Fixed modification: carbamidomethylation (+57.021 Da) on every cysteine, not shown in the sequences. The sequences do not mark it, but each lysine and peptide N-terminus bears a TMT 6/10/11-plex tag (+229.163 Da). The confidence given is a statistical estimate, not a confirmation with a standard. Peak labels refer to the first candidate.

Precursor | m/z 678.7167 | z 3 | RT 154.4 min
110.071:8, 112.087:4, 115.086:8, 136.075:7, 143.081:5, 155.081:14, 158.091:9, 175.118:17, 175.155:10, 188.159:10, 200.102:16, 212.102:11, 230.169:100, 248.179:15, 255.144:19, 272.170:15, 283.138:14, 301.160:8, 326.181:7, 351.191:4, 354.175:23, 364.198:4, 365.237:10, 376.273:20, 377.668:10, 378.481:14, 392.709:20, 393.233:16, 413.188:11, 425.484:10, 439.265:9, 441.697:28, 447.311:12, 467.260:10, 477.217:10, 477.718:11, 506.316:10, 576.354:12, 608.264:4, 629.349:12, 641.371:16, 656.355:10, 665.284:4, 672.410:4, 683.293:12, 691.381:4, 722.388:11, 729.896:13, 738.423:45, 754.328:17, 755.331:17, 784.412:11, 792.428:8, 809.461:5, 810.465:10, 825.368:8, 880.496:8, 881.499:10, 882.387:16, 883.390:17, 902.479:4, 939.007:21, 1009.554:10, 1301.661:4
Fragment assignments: 376.273 -> y1 +K; 447.311 -> y2 +A; 576.354 -> y3 +E; 691.381 -> y4 +D; 792.428 -> y5 +T; 393.233 -> b1 +Y; 506.316 -> b2 +L; 722.388 -> b4 +SE; 729.896 -> b8^2; 365.237 -> a1; 136.075 -> Imm-Y; 230.169 -> cleaved tag
Leading candidate: YLSEYKTDEAK
Probability: 0.90
Mass error: -0.3 ppm
Backbone bonds with an ion: 8 of 10
Source protein: 14-3-3-like protein (erb14, Q7X7A7)
Protein positions: 136-146
Protein's organism: Chlamydomonas reinhardtii

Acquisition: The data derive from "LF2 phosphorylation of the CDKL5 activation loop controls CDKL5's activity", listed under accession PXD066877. The specimen is from Chlamydomonas reinhardtii. Sample details: method: TMT 6-plex, Q Exactive Plus. Digest: trypsin. The fragments were produced by HCD.